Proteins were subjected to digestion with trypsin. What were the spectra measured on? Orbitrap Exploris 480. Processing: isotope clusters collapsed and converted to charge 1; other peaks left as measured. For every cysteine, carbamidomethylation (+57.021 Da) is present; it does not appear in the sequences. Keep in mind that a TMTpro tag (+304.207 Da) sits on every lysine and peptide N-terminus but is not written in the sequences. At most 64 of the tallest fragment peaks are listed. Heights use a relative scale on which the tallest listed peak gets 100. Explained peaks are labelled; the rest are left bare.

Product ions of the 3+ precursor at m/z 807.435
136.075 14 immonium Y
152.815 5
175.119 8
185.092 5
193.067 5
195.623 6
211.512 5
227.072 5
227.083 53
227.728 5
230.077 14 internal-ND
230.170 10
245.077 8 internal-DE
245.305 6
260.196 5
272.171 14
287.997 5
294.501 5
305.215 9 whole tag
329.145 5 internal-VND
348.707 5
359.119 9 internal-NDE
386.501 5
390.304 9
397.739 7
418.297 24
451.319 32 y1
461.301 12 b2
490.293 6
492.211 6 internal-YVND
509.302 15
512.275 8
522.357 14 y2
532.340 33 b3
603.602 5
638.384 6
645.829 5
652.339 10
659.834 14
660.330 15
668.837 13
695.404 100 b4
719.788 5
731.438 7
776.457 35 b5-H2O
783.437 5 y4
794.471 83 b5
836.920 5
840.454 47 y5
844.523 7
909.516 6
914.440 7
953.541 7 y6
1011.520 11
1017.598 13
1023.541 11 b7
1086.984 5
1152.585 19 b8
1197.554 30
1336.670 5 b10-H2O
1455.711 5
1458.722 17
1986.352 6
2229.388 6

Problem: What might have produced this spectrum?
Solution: GVAYVNDETTLIGNM(ox)AK 99%